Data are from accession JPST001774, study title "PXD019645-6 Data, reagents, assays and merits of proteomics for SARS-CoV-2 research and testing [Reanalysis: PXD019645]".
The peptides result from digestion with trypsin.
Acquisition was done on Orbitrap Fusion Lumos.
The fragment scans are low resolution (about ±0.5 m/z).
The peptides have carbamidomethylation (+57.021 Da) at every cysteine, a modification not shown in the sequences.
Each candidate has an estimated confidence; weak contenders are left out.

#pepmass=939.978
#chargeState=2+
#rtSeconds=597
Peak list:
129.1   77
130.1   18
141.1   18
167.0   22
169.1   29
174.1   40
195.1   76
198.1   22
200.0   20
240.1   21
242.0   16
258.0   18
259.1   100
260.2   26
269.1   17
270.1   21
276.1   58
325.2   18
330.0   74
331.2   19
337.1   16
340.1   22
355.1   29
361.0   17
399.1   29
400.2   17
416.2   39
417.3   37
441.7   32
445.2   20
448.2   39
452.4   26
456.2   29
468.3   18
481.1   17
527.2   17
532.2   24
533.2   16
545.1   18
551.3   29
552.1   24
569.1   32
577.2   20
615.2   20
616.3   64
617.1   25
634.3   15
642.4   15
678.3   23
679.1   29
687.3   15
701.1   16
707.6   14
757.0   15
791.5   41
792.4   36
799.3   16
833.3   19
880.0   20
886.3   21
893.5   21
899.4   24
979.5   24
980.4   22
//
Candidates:
  QM(ox)ASQAPAVSTLTESTLK | 90%
Modified residues: oxidation on M2 | Elemental formula: C78H135N21O30S | Calculated monoisotopic mass: 1877.9404 Da | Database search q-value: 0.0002 | Residues whose order the peaks leave open: Q1-M2, A3-V9, S10-T11, T16-K18
Assigned peaks: y1-H2O = 129.1, b2-H2O = 258.0, b2-NH3 = 259.1, b2 = 276.1, b3-NH3 = 330.0, y3 = 361.0, b4-H2O = 416.2, y4 = 448.2, b5-NH3 = 545.1, y5 = 577.2, b6-H2O = 615.2, b6-NH3 = 616.3, b6-NH3 13C = 617.1, y6 = 678.3, y7 = 791.5, y9 = 979.5